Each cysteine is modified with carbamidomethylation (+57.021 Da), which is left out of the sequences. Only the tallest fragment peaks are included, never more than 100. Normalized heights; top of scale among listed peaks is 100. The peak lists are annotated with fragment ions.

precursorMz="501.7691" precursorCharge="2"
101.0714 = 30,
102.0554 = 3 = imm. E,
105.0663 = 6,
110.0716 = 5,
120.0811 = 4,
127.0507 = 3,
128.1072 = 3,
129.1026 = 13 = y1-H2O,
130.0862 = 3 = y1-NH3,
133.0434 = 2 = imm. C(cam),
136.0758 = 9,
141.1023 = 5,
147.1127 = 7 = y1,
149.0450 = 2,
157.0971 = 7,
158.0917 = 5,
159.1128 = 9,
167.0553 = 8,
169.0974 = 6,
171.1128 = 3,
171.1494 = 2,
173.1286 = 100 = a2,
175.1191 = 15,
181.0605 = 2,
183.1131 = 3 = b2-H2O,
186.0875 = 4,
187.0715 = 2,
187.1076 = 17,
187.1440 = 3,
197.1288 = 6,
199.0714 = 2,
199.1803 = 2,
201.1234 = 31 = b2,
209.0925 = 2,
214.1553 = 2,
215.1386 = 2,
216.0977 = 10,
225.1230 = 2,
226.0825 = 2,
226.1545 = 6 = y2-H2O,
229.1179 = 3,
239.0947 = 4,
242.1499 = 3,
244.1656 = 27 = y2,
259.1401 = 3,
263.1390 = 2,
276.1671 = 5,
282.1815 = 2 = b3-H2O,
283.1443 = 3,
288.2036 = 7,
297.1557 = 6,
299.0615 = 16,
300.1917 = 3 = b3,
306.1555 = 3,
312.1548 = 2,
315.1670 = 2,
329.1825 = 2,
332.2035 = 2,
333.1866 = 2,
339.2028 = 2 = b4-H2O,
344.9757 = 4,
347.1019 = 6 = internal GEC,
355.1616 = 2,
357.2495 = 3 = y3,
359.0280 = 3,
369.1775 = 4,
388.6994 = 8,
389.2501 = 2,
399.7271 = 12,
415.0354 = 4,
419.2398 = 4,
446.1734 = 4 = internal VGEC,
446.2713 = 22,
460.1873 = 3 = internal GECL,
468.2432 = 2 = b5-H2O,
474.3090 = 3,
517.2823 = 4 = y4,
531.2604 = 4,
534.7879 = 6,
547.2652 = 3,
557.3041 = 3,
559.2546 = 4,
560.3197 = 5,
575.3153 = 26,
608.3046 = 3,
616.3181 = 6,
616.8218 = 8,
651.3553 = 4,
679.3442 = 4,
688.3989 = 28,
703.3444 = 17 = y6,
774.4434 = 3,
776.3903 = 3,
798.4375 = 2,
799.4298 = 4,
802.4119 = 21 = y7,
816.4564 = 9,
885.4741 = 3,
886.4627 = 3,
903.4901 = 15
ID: TVVGECLPK, very high
Monoisotopic mass: 1001.5216 Da; Explained intensity: 36%; Protein match: Nephrocystin 3-like N-terminal domain-containing protein (CHLRE_01g039500v5, A0A2K3E799); Species: Chlamydomonas reinhardtii
Likely also present: VSQLEGLTR/2 at m/z 501.78, with 175.1191 = y1, 187.1076 = b2, 276.1671 = y2, 315.1670 = b3, 389.2501 = y3, 446.2713 = y4, 575.3153 = y5, 688.3989 = y6, 816.4564 = y7, 903.4901 = y8

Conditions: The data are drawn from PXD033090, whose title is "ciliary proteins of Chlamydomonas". Species sampled: Chlamydomonas reinhardtii. The enzyme used for digestion was trypsin. MS instrument: Q Exactive HF | fragmentation: HCD.